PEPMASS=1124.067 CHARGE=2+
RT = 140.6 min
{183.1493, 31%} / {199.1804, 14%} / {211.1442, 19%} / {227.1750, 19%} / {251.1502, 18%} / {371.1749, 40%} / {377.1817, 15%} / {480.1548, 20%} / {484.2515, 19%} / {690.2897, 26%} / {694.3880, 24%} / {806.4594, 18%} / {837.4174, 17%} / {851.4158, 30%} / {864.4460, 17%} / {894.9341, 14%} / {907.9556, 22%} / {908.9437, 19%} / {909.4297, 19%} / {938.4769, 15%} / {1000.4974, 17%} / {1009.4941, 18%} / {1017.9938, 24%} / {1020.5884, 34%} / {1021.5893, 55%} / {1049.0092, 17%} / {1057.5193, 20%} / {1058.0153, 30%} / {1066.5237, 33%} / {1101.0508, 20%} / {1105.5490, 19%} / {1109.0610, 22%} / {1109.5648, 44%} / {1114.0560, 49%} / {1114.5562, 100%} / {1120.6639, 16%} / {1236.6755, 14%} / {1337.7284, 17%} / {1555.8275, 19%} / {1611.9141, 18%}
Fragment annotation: no ion series assigned
Assignment: no peptide assigned

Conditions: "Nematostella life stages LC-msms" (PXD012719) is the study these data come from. Taxon: Nematostella vectensis. Digested with trypsin. Which instrument and fragmentation? Q Exactive and HCD.